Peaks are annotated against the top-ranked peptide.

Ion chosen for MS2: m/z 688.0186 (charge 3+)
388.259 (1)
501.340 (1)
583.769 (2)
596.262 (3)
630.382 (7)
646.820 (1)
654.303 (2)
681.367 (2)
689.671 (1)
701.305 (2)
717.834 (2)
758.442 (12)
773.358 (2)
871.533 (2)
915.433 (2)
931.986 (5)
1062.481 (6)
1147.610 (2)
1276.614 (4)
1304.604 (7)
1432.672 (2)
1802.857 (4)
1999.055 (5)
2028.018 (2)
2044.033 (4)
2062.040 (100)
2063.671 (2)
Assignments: 388.259 -> y3, 501.340 -> y4, 630.382 -> y5, 758.442 -> y6, 871.533 -> y7, 1147.610 -> y9, 681.367 -> y10(2+), 931.986 -> y14(2+), 701.305 -> b6, 915.433 -> b7, 1062.481 -> b8, 596.262 -> b9(2+), 1304.604 -> b10, 1432.672 -> b11, 1802.857 -> b14, 1276.614 -> a10, 2062.040 -> prec
Sequences that fit:
1) AQKDEEK[hydroxyisobutyryl]M[Oxidation]EIQEIQLK | 0.90
Molecular formula: C87H148N22O33S
Precursor error: +1.9 ppm
Backbone bonds with an ion: 10 of 15
Source protein: Tropomyosin alpha-1 chain (Tpm1, P58771)
Protein positions: 134-149
Organism: Mus musculus
Measured neutral mass: 2061.034 Da

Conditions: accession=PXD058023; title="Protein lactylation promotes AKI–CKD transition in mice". Sample organism: Mus musculus. Recorded for this sample: material: kidney. Digestion protease: trypsin. Which instrument? timsTOF Pro. These are deconvoluted peaks, so an ion of higher charge, the precursor included, can appear at its 1+ m/z.